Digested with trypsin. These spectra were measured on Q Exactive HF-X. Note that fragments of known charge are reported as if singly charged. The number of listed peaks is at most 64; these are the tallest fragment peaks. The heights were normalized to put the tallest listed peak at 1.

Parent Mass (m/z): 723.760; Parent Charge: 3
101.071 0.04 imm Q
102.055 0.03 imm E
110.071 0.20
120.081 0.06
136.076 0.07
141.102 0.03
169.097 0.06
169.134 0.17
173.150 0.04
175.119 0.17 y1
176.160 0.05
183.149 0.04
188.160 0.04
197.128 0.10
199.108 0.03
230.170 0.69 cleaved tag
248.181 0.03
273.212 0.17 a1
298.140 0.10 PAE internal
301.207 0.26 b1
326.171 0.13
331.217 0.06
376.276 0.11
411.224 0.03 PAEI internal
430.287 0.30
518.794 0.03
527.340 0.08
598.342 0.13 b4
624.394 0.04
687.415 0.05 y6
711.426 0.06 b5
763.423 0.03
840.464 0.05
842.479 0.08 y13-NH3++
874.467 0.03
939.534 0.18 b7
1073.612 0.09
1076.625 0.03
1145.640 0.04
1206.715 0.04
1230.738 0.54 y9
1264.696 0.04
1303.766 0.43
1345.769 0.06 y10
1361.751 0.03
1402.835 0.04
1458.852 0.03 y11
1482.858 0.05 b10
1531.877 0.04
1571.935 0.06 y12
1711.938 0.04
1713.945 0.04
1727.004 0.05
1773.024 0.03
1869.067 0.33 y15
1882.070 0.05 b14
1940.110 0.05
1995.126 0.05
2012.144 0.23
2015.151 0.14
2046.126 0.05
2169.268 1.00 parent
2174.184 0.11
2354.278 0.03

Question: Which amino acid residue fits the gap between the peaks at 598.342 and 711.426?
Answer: A residue mass of 113.084, that of leucine or isoleucine (L/I), matches the observed gap of 113.084.

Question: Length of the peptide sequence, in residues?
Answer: The peptide has 16 residues.

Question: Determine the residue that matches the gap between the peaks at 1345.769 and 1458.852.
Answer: With a residue mass of 113.084, leucine or isoleucine (L/I) matches the gap of 113.083.

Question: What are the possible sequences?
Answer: [TMT6plex]-APAEILN[Deamidated]GK[TMT6plex]EISAQIR
Confidence in the match: almost certain, 99%

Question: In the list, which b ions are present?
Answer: b1, b4, b5, b7, b10 and b14.